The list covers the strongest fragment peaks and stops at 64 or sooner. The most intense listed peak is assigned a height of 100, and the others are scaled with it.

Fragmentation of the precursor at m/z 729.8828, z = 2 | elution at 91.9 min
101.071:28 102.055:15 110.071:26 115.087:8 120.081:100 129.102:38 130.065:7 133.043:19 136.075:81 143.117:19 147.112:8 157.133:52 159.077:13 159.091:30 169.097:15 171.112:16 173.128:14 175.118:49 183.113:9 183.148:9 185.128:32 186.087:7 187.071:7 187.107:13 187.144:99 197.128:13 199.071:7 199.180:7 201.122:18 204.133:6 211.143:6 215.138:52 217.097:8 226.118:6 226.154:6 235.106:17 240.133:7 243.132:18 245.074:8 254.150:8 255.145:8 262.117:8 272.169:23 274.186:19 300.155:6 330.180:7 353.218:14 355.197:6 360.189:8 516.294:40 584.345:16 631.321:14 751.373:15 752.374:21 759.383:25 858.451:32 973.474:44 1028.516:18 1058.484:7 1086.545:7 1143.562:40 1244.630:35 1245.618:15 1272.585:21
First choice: TLTGLDVQDMLPR
Reliability: very strong
Elemental formula: C62H107N17O21S
Theoretical neutral mass: 1457.7548 Da
Error: -2.6 ppm
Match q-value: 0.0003
Organism: Homo sapiens
Measured neutral mass: 1457.751 Da
Assigned peaks:
y(1)	175.118
y(2)	272.169
y(4)	516.294
y(5)	631.321
y(6)	759.383
y(7)	858.451
y(8)	973.474
y(9)	1086.545
y(10)	1143.562
y(11)	1244.630
b(2)	215.138
y(2)-NH3	255.145
b(2)-H2O	197.128
b(4)-H2O	355.197
a(2)	187.144
immonium Q	101.071

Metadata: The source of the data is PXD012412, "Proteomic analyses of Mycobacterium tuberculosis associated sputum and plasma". The study's record names Mycobacterium tuberculosis and Homo sapiens. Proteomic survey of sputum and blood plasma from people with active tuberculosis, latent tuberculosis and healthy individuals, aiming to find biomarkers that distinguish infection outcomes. enzyme=trypsin. The mass spectrometer used was Q Exactive, with HCD as the fragmentation method.